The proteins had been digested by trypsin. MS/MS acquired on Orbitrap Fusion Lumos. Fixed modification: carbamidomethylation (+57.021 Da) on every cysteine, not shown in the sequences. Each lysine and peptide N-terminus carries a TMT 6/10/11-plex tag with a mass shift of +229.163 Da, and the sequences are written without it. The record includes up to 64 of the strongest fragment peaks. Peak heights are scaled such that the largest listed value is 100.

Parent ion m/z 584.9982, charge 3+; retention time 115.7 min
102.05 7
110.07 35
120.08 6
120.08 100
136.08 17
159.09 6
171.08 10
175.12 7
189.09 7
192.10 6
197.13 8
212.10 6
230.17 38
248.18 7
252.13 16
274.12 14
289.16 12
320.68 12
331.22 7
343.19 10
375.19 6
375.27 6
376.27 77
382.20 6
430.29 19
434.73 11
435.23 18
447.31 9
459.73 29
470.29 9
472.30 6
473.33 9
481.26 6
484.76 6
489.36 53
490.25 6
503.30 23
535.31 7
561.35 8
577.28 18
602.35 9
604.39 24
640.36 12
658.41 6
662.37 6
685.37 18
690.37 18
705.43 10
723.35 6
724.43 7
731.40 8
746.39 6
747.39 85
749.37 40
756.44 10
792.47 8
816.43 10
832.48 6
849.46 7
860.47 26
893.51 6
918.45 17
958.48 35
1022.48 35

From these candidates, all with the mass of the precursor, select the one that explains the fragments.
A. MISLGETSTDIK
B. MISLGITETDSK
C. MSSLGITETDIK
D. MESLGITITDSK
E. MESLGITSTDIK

Answer: E, MESLGITSTDIK. b and y ions matched in the spectrum: 8 for A, 2 for B, 4 for C, 8 for D and 11 for E.

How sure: 99%
Peak identities: immonium E (102.05); cleaved tag (230.17); y1 (376.27); y2 (489.36); b2 (490.25); b3 (577.28); y3 (604.39); a4 (662.37); b4 (690.37); y4 (705.43); b5 (747.39); y5 (792.47); a6 (832.48); b6 (860.47); y6 (893.51)